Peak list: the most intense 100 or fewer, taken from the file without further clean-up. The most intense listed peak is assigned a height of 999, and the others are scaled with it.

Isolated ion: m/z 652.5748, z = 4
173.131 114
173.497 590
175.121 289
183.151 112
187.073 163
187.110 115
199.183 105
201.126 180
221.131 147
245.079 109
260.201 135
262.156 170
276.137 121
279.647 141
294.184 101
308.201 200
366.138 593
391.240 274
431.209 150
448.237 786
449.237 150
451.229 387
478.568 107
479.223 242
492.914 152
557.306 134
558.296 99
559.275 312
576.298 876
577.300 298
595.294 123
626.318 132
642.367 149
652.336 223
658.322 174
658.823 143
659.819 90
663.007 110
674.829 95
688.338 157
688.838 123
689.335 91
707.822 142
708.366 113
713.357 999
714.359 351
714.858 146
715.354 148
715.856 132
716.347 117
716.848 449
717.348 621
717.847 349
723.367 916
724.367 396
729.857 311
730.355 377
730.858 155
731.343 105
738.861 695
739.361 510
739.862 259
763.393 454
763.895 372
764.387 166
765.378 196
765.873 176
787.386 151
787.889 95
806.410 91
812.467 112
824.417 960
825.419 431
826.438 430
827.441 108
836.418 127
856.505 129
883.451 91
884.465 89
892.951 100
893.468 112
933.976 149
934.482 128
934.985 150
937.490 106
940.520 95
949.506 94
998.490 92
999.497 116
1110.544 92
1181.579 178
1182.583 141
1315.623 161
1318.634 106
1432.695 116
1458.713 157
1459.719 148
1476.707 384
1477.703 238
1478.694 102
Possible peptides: {"AGETVHLQC[Carboxymethyl]LAHGTPPLTFQWSR": "99%"}
Formula: C116H175N33O34S; Explained intensity: 54%; Cleavages seen: 16 of 22; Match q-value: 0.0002; Precursor neutral mass: 2606.270 Da; Residues whose order the peaks leave open: A1-H6, C9-L10
Assigned peaks:
ion	m/z
y6	824.417
y5	723.367
y4	576.298
y3	448.237
b14(2+)	738.861
b14(2+)+i	739.361
y6+i	825.419
y5+i	724.367
b14	1476.707
b14-NH3(2+)	730.355
y4-NH3	559.275
b14-H2O(2+)	729.857
y4+i	577.300
y1	175.121
b14(2+)+2i	739.862
b14+i	1477.703
int PPL	308.201
int TV	201.126
b11	1181.579
y2	262.156
int GE	187.073
b14-H2O	1458.713
b13(2+)	688.338
b14-NH3(2+)+i	730.858
b14(3+)	492.914
b15(2+)	787.386
y3+i	449.237
y3-NH3	431.209
b18-H2O(2+)+2i	934.985
b18-H2O(2+)	933.976
b14-H2O+i	1459.719
b11+i	1182.583
y4-H2O(2+)	279.647
y9-H2O(2+)	557.306
b18-H2O(2+)+i	934.482
b8	836.418
b6	595.294
b13(2+)+i	688.838
int FQ	276.137
int TV-CO	173.131
b7	708.366
y7	937.490
b12	1318.634
b14+2i	1478.694
y4-H2O	558.296
b15(2+)+i	787.889
b10	1110.544
y17-NH3(2+)	998.490
y6-H2O	806.410
b17-H2O(2+)	883.451
b13(2+)+2i	689.335

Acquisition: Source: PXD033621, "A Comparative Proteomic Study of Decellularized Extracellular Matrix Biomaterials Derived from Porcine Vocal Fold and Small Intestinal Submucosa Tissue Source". Taxonomy: Sus scrofa. The sample: material: small intestinal submucosa; treatment: decellularized (commercial). The digesting enzyme was trypsin. Spectra from Orbitrap Fusion.